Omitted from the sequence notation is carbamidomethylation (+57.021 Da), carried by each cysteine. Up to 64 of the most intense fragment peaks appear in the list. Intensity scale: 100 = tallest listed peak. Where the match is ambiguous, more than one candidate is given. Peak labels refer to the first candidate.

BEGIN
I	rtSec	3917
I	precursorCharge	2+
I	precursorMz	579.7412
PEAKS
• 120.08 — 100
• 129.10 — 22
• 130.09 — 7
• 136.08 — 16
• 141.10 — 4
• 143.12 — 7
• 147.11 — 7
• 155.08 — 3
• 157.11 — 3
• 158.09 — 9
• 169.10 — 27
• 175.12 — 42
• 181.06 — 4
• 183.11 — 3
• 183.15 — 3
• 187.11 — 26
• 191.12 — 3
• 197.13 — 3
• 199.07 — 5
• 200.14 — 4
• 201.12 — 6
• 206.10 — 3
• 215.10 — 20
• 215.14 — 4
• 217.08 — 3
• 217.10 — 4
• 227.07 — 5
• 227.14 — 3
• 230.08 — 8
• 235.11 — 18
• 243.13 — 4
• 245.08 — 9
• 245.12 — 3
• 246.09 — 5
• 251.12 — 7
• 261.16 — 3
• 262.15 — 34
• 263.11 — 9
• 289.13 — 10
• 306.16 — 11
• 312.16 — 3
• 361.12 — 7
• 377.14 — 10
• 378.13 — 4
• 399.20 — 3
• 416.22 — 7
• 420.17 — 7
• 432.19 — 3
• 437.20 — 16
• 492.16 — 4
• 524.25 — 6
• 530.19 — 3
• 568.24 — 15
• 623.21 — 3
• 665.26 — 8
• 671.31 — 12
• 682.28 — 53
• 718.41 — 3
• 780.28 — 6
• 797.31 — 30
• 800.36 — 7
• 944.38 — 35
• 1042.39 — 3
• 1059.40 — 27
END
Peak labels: 175.12: y1, 306.16: y2, 437.20: y3, 568.24: y4, 682.28: y5, 797.31: y6, 944.38: y7, 1059.40: y8, 215.10: b2, 157.11: y1-H2O, 158.09: y1-NH3, 289.13: y2-NH3, 420.17: y3-NH3, 665.26: y5-NH3, 780.28: y6-NH3, 1042.39: y8-NH3, 187.11: a2, 230.08: internal DN, 246.09: internal NM, 361.12: internal DNM, 378.13: internal DFD, 120.08: immonium F
Putative peptide: VDFDNMMMR, secure, 99%
Theoretical neutral mass: 1157.4668 Da; Matched intensity: 60%; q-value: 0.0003; From protein: Oxidoreductase, NAD-binding (TDE_0408, Q73QN5); Location: 249-257; Organism: Treponema denticola; Order not fixed by the main ion series: none

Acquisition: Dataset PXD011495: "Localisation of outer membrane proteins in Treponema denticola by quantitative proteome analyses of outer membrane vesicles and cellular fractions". This one is from Treponema denticola ATCC 35405. The sample: strain: ATCC 35405. Proteolysis: trypsin. Instrument used: Q Exactive.